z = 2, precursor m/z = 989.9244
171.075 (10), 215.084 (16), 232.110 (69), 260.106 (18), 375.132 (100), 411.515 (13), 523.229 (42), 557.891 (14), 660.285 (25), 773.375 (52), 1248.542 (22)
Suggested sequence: C[Carbamidomethyl]VDINEC[Carbamidomethyl]VTDLHTC[Carbamidomethyl]SR (90%)
Modified residues: carbamidomethylation on C1, carbamidomethylation on C7 and carbamidomethylation on C14
Chemical formula: C77H127N25O30S3
Backbone bonds with an ion: 6 of 15
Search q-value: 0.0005
Protein match: Isoform 2 of Fibulin-2 (FBLN2, P98095-2)
Location: 764-779
Residues the ladder does not order: C1-V2, I4-E6, C7-D10, T13-R16
Identified fragments: 523.229 y4, 660.285 y5, 773.375 y6, 1248.542 y10, 260.106 b2, 375.132 b3, 232.110 a2

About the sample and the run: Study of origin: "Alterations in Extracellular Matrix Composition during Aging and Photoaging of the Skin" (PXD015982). Species sampled: Homo sapiens. The sample: material: skin, hip. The digesting enzyme was trypsin. Spectrometer: LTQ Orbitrap Velos.